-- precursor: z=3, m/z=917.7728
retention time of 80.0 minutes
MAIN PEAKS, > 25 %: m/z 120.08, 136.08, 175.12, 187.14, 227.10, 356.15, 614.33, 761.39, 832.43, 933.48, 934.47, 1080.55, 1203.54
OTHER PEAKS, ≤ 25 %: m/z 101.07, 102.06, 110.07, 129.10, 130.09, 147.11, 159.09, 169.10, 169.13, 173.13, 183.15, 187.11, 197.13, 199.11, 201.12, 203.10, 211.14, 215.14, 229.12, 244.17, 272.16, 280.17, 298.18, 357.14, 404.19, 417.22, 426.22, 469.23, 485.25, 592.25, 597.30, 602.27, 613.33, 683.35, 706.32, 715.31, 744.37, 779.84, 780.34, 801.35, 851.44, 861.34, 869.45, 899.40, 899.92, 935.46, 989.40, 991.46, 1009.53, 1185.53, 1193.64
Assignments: 175.12 y_1 | 404.19 y_3 | 614.33 y_5 | 761.39 y_6 | 832.43 y_7 | 933.48 y_8 | 1080.55 y_9 | 1193.64 y_10 | 215.14 b_2 | 272.16 b_3 | 991.46 b_11 | 1203.54 b_13 | 602.27 b_13^2 | 779.84 b_16^2 | 597.30 y_5-NH3 | 197.13 b_2-H2O | 1185.53 b_13-H2O | 706.32 b_15-H2O^2 | 187.14 a_2 | 244.17 a_3 | 169.10 internal-AP | 183.15 internal-PI-CO | 199.11 internal-PE-CO | 211.14 internal-PI | 227.10 internal-PE | 356.15 internal-PEE | 469.23 internal-PEEI | 592.25 internal-PHNAGD | 102.06 immonium E | 110.07 immonium H | 120.08 immonium F | 780.34 b_16^2 13C
Match: TLGAPHNAGDGPDPEEIFTAFPINDR (confidence 99%)
Molecular formula: C121H179N33O41
Mass error: +1.1 ppm
Backbone bonds with an ion: 12 of 25
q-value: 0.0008
Protein: Protein FRG1 homolog (FRG1, Q9VWA8)
Protein's organism: Drosophila melanogaster
Specificity: one end was not made by the enzyme
Order taken from the database: T1-L2, A4-G11, P12-D13, P14-E16, P22-I23, N24-D25

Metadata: Sample organism: Drosophila melanogaster. Cleaved with trypsin. Data were collected with HCD fragmentation on Q Exactive.